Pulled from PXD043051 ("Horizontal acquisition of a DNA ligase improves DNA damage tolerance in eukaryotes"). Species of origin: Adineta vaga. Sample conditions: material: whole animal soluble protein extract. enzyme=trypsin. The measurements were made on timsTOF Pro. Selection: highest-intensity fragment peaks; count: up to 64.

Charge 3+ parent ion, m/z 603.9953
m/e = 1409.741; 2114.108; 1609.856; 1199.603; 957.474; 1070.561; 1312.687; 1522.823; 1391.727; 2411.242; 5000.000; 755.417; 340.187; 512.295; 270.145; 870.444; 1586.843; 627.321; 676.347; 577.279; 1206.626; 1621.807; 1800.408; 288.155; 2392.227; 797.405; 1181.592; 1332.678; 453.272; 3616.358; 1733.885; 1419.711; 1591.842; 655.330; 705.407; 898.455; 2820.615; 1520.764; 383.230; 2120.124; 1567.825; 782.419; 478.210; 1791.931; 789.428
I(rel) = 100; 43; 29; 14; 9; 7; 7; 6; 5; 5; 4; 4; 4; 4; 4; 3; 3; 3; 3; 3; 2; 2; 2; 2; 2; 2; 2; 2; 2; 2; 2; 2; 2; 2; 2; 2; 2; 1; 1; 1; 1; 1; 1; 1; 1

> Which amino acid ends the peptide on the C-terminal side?
Arginine (R).

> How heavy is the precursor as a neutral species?
The expression (m/z − 1.00728) × 3 evaluates to 1808.964 Da.

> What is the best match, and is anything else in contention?
* SISIPIELSDKDSLHR (99%)

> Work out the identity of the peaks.
mz,ion
270.145,b3-H2O+
288.155,b3+
340.187,PIE internal
383.230,b4-H2O+
453.272,IPIE internal
512.295,y4+
627.321,y5+
655.330,PIELSD internal
755.417,y6+
870.444,y7+
957.474,y8+
1070.561,y9+
1181.592,y10-H2O+
1199.603,y10+
1312.687,y11+
1391.727,y12-H2O+
1409.741,y12+
1522.823,y13+
1591.842,y14-H2O+
1609.856,y14+